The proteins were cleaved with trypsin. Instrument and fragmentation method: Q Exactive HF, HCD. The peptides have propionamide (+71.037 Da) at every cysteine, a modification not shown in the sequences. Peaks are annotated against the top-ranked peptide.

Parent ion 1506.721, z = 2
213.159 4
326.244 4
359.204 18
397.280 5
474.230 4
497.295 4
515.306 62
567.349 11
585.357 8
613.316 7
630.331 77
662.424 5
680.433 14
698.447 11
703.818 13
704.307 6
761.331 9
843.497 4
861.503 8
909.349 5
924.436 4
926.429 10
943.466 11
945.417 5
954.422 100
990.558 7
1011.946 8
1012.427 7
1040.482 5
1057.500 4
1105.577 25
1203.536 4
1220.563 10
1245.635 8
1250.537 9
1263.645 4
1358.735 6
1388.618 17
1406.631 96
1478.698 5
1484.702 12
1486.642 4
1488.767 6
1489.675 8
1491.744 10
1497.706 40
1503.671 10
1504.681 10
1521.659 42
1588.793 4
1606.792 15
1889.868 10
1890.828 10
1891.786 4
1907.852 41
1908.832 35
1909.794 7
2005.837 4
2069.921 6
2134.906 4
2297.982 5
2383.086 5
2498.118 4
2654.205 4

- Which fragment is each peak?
  954.422: y17++, 1406.631: y12, 630.331: y5, 515.306: y4, 1521.659: y13, 1907.852: y17, 1497.706: p-H2O++, 1105.577: b10, 359.204: y3, 1388.618: y12-H2O, 1606.792: b15, 680.433: b7-H2O, 698.447: b7, 943.466: y8, 567.349: b6-H2O, 1890.828: y17-NH3, 926.429: y8-NH3, 1220.563: y10, 1491.744: b14, 761.331: y13++, 1011.946: y18++, 861.503: b8, 585.357: b6, 1245.635: b12-H2O, 990.558: b9, 1358.735: b13-H2O, 945.417: y17-H2O++, 1040.482: y9-NH3, 2383.086: b22, 397.280: b4, 2005.837: y18-NH3, 1588.793: b15-H2O, 1263.645: b12, 2498.118: b23, 326.244: b3, 843.497: b8-H2O, 2654.205: b24, 213.159: b2, 497.295: y4-H2O, 1057.500: y9, 1203.536: y10-NH3

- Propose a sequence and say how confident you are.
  {"LVIASTLYEDGTLDDGEYNPTDDRPSR": "99%"}

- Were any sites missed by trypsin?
  None.

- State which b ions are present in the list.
  b2, b3, b4, b6, b7, b8, b9, b10, b12, b14, b15, b22, b23 and b24.